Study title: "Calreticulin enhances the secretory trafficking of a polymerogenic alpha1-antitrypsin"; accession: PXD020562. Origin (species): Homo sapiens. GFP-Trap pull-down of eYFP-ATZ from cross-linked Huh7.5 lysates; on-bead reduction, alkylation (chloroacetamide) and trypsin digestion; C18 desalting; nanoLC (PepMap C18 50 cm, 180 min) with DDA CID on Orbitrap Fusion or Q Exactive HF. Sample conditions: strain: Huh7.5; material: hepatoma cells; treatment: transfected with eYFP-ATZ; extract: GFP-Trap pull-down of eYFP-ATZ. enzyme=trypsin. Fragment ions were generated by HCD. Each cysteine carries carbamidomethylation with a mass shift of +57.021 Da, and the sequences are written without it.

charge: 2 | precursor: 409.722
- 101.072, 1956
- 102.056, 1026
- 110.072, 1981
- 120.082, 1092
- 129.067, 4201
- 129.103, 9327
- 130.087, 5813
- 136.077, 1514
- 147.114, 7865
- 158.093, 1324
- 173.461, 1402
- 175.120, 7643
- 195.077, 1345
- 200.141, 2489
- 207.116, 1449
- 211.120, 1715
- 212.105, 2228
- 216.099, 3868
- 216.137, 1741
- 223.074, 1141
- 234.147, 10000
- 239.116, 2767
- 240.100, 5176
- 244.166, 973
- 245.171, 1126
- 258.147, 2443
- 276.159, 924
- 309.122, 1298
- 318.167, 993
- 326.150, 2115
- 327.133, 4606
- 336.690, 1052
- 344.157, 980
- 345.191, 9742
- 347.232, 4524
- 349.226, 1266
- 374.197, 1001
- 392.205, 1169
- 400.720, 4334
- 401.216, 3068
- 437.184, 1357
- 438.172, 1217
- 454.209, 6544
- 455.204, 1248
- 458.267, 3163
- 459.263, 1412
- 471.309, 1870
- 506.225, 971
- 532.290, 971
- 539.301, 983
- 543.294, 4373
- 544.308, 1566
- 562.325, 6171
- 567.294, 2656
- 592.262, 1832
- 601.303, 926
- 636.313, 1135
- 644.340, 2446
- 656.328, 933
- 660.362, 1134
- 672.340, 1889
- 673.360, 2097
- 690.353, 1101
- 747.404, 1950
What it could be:
* QQSQLSK	98%
PTMs: none; Monoisotopic mass: 817.4294 Da; Share of listed intensity explained: 56%; Taxon: Homo sapiens; Neutral mass: 817.429 Da; Residues whose order the peaks leave open: none
Peak labels:
101.072 → a1
129.103 → y1-18
130.087 → y1-17
147.114 → y1
216.099 → QS internal
216.137 → y2-18
234.147 → y2
239.116 → b2-18
240.100 → b2-17
326.150 → b3-18
327.133 → b3-17
336.690 → y6-18(2+)
344.157 → b3
347.232 → y3
400.720 → prec-18(2+)
401.216 → prec-17(2+)
454.209 → b4-18
458.267 → y4-17
544.308 → y5-18
562.325 → y5
567.294 → b5-18
644.340 → a6
672.340 → b6
673.360 → y6-17